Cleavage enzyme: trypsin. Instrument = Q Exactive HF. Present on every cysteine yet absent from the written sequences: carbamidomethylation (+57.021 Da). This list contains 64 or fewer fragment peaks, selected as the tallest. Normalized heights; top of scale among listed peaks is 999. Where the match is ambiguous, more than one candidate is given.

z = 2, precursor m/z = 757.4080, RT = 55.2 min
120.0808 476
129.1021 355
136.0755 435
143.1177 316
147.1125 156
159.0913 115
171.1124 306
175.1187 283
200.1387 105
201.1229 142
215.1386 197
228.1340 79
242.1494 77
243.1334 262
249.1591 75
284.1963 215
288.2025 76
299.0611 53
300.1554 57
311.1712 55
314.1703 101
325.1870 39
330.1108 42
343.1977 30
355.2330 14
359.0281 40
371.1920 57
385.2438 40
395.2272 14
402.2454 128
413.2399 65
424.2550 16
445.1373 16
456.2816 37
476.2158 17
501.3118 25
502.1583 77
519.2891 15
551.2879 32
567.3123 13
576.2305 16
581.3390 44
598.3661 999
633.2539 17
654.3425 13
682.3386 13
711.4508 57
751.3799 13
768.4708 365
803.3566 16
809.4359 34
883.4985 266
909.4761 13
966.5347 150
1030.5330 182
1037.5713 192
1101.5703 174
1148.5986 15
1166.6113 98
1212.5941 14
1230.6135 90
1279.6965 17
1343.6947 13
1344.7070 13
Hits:
1. GILEAM[Oxidation]DGLPVNIR (confidence 99%)
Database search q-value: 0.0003
Fragment matches:
* 175.1187 = y1
* 288.2025 = y2
* 402.2454 = y3
* 501.3118 = y4
* 598.3661 = y5
* 711.4508 = y6
* 768.4708 = y7
* 883.4985 = y8
* 1030.5330 = y9
* 1101.5703 = y10
* 551.2879 = y10²⁺
* 1230.6135 = y11
* 1343.6947 = y12
* 171.1124 = b2
* 284.1963 = b3
* 413.2399 = b4
* 803.3566 = b8
* 581.3390 = y5-NH3
* 966.5347 = y9-CH4SO
* 1037.5713 = y10-CH4SO
* 519.2891 = y10-CH4SO²⁺
* 1166.6113 = y11-CH4SO
* 1212.5941 = y11-H2O
* 1279.6965 = y12-CH4SO
* 395.2272 = b4-H2O
* 567.3123 = b6-CH4SO
* 682.3386 = b7-CH4SO
* 143.1177 = a2
* 385.2438 = a4
* 200.1387 = int(NI-CO)
* 215.1386 = int(LE-CO)
* 228.1340 = int(NI)
* 243.1334 = int(LE)
* 311.1712 = int(PVN)
* 314.1703 = int(LEA)
* 424.2550 = int(LPVN)
* 1344.7070 = y12 M+1